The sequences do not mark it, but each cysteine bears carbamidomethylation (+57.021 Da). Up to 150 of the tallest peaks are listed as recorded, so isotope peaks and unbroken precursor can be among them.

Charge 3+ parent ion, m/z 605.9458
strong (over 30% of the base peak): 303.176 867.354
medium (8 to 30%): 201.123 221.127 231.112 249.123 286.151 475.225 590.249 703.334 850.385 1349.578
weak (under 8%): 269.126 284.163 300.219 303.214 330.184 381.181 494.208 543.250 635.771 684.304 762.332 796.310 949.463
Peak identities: 201.123 [internal-TV]; 221.127 [a2]; 231.112 [b2-H2O]; 249.123 [b2]; 286.151 [y2-NH3]; 303.176 [y2]; 330.184 [b3-H2O]; 475.225 [y4]; 590.249 [y5]; 635.771 [y11 2+]; 703.334 [y6]; 867.354 [b8]; 949.463 [y8]; 1349.578 [y12-H2O]
Likeliest peptide: FTVTPPADVFIDGDQR with a calcium ion in place of two protons (+37.947 Da) (unlocalised) (0.90)
Protein match: Photosystem II extrinsic protein U (psbU, P74765)
Protein positions: 117-132

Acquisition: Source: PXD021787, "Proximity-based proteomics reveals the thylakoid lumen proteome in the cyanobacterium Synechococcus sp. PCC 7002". The study covers Synechococcus sp. and Picosynechococcus sp. PCC 7002. APEX2 proximity labelling was used to map the thylakoid lumen proteome of the cyanobacterium Synechococcus sp. PCC 7002. Biotinylated proteins from cells expressing lumen-targeted PsbU-APEX2 were compared with those from cells expressing cytoplasmic GFP-APEX2 (two independent samples each) by label-free proteomics. Digestion was done with trypsin. Acquisition instrument: Q Exactive HF-X. Fragment m/z values are singly charged equivalents where a charge could be assigned, and as recorded otherwise.